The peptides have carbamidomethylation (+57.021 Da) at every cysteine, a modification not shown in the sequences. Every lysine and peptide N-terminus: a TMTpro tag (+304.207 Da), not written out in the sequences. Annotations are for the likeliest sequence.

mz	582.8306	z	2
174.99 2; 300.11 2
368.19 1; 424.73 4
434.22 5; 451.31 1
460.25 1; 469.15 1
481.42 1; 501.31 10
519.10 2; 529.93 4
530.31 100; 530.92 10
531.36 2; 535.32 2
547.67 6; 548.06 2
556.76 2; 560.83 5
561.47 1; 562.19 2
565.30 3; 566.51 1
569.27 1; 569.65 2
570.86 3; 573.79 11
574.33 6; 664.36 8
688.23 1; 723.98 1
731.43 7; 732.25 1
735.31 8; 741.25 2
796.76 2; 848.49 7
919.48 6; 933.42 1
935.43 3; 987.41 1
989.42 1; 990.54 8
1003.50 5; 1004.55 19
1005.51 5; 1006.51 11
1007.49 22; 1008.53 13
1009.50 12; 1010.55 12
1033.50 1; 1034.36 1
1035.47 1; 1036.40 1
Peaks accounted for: y(5) = 501.31, y(7) +TE = 731.43, b(1) +E = 434.22, b(2) +T = 535.32, b(3) +E = 664.36, b(4) +A = 735.31, b(5) +I = 848.49, b(6) +A = 919.48, b(7) +A = 990.54, y(3)-17 = 300.11, parent-18^2 = 573.79, y(7) isotope = 732.25
Match: ETEAIAAR (confident, 99%)
Elemental formula: C43[13C]7H86N12[15N]2O17
Precursor mass error: -0.4 ppm
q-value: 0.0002
Protein match: Helicase-like (KY5_6034, A0A291QHH6)
Residues: 1050-1057
Neutral mass: 1163.647 Da
Order taken from the database: none

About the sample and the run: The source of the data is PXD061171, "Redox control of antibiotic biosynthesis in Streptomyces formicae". Origin (species): Streptomyces formicae. Recorded for this sample: material: whole-cell biomass; medium: SFM agar; time: 5 days growth. Digested with trypsin. Fragmentation was carried out by CID, with Orbitrap Eclipse as the instrument. Fragment masses are of low resolution, good to about 0.5 m/z.